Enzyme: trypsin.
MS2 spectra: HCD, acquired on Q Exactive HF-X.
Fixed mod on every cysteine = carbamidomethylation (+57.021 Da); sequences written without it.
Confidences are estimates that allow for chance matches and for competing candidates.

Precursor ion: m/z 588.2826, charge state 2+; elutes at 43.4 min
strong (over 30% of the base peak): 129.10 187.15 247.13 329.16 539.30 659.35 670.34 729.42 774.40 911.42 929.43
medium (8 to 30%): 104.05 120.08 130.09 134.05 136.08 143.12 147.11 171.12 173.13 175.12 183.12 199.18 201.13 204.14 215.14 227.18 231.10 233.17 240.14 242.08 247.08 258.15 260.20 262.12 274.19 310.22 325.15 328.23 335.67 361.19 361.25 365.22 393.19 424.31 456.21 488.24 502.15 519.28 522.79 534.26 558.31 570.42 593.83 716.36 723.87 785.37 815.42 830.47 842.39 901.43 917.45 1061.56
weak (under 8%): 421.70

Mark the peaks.
104.05 -> immonium M, 134.05 -> y1, 240.14 -> int GSI-H2O, 247.13 -> y2, 258.15 -> int GSI, 329.16 -> b3, 335.67 -> b6^2+, 393.19 -> b7^2+, 421.70 -> b8^2+, 456.21 -> b9-H2O^2+, 539.30 -> b5, 670.34 -> b6, 785.37 -> b7, 842.39 -> b8, 901.43 -> a9, 911.42 -> b9-H2O, 929.43 -> b9

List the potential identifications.
RGDPLMDGSID
Confidence: 0.99
Other candidates: n/a

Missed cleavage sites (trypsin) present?
1, namely after R1.

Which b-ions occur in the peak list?
b3, b5, b6, b7, b8 and b9.

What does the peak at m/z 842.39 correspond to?
The peak at m/z 842.39 is the ion b8, which here means the first 8 residues (RGDPLMDG), charge 1+.

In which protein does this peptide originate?
DNA-directed RNA polymerase subunit beta' (rpoC, P77839, Brochothrix thermosphacta), residues 1020 to 1030.